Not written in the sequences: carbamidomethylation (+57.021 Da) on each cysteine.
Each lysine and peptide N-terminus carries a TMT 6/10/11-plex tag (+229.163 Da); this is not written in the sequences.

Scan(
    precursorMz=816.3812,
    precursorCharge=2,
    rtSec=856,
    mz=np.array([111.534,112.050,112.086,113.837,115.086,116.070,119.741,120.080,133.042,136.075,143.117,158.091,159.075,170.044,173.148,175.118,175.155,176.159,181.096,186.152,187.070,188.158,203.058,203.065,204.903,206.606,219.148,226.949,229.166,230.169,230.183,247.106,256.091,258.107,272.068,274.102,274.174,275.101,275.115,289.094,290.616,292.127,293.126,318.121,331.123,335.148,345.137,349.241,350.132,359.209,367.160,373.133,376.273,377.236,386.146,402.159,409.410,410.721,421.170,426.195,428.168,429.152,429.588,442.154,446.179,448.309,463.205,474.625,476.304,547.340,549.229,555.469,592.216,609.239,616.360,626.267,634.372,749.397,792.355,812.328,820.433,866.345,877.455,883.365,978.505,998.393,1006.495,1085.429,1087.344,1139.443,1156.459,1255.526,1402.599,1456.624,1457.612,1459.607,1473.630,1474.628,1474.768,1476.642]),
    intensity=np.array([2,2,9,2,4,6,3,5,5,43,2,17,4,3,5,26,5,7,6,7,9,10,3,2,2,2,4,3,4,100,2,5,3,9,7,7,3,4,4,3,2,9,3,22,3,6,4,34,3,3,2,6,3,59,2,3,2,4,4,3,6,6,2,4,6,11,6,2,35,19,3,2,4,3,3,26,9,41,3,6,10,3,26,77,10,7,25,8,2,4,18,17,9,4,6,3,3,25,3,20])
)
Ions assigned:
175.12 y1+ +R
335.15 y2+ +C
463.21 y3+ +Q
626.27 y4+ +Y
812.33 y6+ +GE
883.37 y7+ +A
998.39 y8+ +D
1085.43 y9+ +S
1156.46 y10+ +A
1255.53 y11+ +V
377.24 b1+ +F
476.30 b2+ +V
547.34 b3+ +A
634.37 b4+ +S
749.40 b5+ +D
820.43 b6+ +A
877.46 b7+ +G
1006.50 b8+ +E
158.09 y1-NH3+
318.12 y2-NH3+
446.18 y3-NH3+
609.24 y4-NH3+
866.35 y7-NH3+
1139.44 y10-NH3+
616.36 b4-H2O+
349.24 a1+
448.31 a2+
978.51 a8+
159.08 int(AS)
187.07 int(DA)
203.07 int(SD)
256.09 int(ASD-H2O)
258.11 int(AGE)
274.10 int(ASD)
289.09 int(QC)
292.13 int(YQ)
331.12 int(SDAG)
345.14 int(ASDA)
350.13 int(GEY)
373.13 int(DAGE)
421.17 int(EYQ)
112.09 imm. R-NH3
120.08 imm. F
133.04 imm. C(cam)
136.08 imm. Y
230.17 tag ion
Peptide candidates:
* FVASDAGEYQCR: high
Monoisotopic mass: 1630.7612 Da | Precursor mass error: -8.2 ppm | Observed mass: 1630.748 Da | Residues the ladder does not order: none

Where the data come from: Proteolysis was carried out with trypsin. Dissociation method: HCD.